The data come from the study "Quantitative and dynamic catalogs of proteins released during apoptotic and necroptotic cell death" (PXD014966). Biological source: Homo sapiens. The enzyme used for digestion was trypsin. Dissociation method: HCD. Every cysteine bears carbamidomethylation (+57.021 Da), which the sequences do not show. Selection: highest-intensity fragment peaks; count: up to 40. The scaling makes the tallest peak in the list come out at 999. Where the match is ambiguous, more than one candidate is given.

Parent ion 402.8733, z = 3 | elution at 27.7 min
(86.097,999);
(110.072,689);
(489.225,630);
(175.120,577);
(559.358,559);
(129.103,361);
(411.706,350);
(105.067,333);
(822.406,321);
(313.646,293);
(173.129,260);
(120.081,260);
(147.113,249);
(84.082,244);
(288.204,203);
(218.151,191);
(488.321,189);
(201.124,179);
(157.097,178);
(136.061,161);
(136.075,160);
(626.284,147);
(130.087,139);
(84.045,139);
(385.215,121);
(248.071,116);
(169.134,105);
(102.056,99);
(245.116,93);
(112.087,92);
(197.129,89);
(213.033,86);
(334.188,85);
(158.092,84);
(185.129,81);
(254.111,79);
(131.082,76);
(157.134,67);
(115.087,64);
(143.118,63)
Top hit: PSSIPVHPCGR
Conf.: 80%
Alternatives: -
Peak assignments:
* 175.120 = y1
* 489.225 = y4
* 245.116 = y4++
* 626.284 = y5
* 313.646 = y5++
* 822.406 = y7
* 411.706 = y7++
* 158.092 = y1-NH3
* 254.111 = b3-H2O
* 157.097 = a2
* 169.134 = internal PV-CO
* 173.129 = internal SI-CO
* 197.129 = internal PV
* 201.124 = internal SI
* 334.188 = internal PVH
* 86.097 = L/I immonium
* 110.072 = H immonium
* 112.087 = R-NH3 immonium